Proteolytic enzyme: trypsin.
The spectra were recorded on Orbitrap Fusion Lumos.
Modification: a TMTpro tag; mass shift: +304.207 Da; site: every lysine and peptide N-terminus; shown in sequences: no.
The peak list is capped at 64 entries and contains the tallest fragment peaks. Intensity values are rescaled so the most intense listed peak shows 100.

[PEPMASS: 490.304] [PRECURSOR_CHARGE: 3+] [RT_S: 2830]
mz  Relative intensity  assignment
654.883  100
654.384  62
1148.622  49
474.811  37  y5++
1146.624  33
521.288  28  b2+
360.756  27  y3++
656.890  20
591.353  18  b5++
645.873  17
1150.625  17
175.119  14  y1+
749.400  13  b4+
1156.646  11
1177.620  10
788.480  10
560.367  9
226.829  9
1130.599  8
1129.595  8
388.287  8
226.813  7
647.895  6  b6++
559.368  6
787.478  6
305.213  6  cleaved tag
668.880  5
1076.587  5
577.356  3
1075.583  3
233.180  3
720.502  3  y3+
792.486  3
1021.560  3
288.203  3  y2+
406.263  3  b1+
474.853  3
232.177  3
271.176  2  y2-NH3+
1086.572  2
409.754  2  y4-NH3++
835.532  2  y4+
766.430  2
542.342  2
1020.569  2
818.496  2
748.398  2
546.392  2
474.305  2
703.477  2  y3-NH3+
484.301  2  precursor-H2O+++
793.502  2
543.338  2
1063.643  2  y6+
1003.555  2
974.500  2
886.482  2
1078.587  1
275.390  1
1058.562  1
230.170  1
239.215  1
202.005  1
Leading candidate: TDIDKIR
How sure: 0.99
Chemical formula: C52[13C]14H115N13[15N]4O19
Theoretical neutral mass: 1467.8906 Da
Cleavages seen: 6 of 6
Measured neutral mass: 1467.890 Da
Residues whose order the peaks leave open: none